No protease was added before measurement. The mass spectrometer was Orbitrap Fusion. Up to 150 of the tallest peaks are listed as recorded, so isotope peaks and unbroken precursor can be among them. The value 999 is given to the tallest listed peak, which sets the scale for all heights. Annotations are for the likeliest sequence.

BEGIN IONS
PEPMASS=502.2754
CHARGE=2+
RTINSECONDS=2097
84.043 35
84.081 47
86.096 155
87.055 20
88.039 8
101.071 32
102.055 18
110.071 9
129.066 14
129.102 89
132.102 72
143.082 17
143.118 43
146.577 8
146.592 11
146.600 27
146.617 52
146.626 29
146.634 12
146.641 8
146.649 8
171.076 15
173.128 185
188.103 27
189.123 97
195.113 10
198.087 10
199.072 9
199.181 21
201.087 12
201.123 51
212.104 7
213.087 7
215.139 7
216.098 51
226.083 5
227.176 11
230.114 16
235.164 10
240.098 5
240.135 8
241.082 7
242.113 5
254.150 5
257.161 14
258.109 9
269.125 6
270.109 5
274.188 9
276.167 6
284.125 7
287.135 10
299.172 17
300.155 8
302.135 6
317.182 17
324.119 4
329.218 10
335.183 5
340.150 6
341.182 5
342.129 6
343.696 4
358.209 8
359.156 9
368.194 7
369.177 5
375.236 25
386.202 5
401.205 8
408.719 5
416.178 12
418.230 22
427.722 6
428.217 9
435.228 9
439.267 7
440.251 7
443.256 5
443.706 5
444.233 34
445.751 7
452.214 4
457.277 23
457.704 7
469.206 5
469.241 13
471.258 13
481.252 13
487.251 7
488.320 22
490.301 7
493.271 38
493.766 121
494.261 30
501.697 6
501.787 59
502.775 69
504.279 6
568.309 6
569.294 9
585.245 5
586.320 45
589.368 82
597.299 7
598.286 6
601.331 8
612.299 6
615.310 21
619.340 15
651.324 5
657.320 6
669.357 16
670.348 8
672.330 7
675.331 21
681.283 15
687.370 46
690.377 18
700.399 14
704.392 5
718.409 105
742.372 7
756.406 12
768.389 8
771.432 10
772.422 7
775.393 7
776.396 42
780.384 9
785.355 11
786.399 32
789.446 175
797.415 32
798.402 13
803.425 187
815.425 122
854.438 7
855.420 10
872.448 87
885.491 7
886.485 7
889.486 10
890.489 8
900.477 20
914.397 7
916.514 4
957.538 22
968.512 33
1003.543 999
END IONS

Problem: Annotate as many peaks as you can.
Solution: 132.102: y1 | 189.123: y2 | 317.182: y3 | 418.230: y4 | 675.331: y6 | 803.425: y7 | 916.514: y8 | 201.123: b2 | 329.218: b3 | 457.277: b4 | 586.320: b5 | 687.370: b6 | 815.425: b7 | 872.448: b8 | 299.172: y3-H2O | 300.155: y3-NH3 | 401.205: y4-NH3 | 657.320: y6-H2O | 786.399: y7-NH3 | 439.267: b4-H2O | 440.251: b4-NH3 | 568.309: b5-H2O | 569.294: b5-NH3 | 669.357: b6-H2O | 670.348: b6-NH3 | 335.183: b6-H2O²⁺ | 797.415: b7-H2O | 798.402: b7-NH3 | 854.438: b8-H2O | 855.420: b8-NH3 | 427.722: b8-H2O²⁺ | 428.217: b8-NH3²⁺ | 173.128: a2 | 493.271: prec-H2O²⁺ | 493.766: prec-NH3²⁺ | 1003.543: prec | 269.125: TQG-H2O internal | 287.135: TQG internal | 359.156: QET internal | 368.194: KQE-H2O internal | 386.202: KQE internal | 416.178: ETQG internal | 487.251: KQET internal | 84.043: imm E-H2O | 84.081: imm K-NH3 | 86.096: imm L/I | 101.071: imm Q | 102.055: imm E

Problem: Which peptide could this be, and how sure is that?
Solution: SLKQETQGL (high, 99%)

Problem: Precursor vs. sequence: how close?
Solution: Since the calculated m/z is 502.2746, the error works out to +1.7 ppm.

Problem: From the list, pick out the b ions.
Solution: b2, b3, b4, b5, b6, b7 and b8.

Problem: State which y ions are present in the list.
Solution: y1, y2, y3, y4, y6, y7 and y8.

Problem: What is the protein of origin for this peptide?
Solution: Structural maintenance of chromosomes protein 4 (SMC4, Q9NTJ3), residues 466 to 474.